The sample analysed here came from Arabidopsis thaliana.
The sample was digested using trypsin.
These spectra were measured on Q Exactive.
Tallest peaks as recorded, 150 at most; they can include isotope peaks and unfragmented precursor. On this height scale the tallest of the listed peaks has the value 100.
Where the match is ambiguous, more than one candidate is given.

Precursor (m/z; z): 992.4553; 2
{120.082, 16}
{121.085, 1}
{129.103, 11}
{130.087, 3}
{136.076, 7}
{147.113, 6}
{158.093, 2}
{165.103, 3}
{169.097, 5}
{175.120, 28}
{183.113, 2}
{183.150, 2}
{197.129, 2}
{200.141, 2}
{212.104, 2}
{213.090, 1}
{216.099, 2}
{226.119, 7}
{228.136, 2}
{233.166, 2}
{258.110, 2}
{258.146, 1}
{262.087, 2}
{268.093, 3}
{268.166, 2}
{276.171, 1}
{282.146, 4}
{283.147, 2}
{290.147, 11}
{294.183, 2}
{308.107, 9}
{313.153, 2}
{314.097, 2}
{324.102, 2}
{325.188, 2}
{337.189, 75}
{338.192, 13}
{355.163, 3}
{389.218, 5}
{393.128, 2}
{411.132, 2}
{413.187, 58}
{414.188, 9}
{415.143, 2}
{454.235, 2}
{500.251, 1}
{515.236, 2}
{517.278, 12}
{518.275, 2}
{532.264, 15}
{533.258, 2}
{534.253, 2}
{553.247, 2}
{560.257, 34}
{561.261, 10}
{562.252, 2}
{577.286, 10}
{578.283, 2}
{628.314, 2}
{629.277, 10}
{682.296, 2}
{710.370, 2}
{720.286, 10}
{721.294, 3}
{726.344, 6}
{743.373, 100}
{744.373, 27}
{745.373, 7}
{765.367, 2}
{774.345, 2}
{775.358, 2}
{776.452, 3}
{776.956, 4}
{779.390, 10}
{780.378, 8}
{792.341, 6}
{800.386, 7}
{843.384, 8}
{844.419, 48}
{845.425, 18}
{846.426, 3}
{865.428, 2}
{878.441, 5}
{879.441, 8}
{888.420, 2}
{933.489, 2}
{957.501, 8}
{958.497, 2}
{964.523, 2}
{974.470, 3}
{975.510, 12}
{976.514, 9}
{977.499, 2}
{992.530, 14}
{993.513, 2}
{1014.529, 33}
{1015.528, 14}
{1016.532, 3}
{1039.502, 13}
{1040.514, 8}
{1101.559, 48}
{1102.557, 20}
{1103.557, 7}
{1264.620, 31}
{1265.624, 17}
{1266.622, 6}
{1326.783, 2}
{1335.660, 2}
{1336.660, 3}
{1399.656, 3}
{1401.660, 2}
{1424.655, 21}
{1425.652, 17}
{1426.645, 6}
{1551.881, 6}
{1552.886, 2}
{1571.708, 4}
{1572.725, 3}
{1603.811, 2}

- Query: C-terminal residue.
  Arginine (R).

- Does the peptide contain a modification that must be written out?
  Yes, record cyclisation to pyroglutamate on the N-terminus and carbamidomethylation on C6.

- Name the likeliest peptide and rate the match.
  (pyro)-QIGMFC(cam)YSGLTPEQVDR, probability 0.99

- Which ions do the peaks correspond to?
  120.082 F immonium | 121.085 F immonium iso1 | 136.076 Y immonium | 158.093 y1-NH3 | 175.120 y1 | 197.129 a2 | 200.141 int(QV-CO) | 228.136 int(QV) | 258.110 int(EQ) | 258.146 int(SGL) | 282.146 b3 | 283.147 b3 iso1 | 290.147 y2 | 308.107 int(FC(cam)) | 324.102 int(C(cam)Y) | 355.163 int(PEQ) | 389.218 y3 | 411.132 int(C(cam)YS) | 413.187 b4 | 414.188 b4 iso1 | 454.235 int(PEQV) | 500.251 y4-NH3 | 517.278 y4 | 532.264 a5 | 560.257 b5 | 561.261 b5 iso1 | 628.314 y5-H2O | 720.286 b6 | 721.294 b6 iso1 | 726.344 y6-NH3 | 743.373 y6 | 744.373 y6 iso1 | 745.373 y6 iso2 | 844.419 y7 | 845.425 y7 iso1 | 846.426 y7 iso2 | 957.501 y8 | 958.497 y8 iso1 | 1014.529 y9 | 1015.528 y9 iso1 | 1016.532 y9 iso2 | 1101.559 y10 | 1102.557 y10 iso1 | 1103.557 y10 iso2 | 1264.620 y11 | 1265.624 y11 iso1 | 1266.622 y11 iso2 | 1424.655 y12 | 1425.652 y12 iso1 | 1426.645 y12 iso2 | 1571.708 y13

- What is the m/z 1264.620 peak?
  Identity of m/z 1264.620: y11 - the last 11 residues (YSGLTPEQVDR), charge 1+.

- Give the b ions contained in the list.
  b3, b4, b5 and b6.

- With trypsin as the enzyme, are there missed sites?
  None were missed.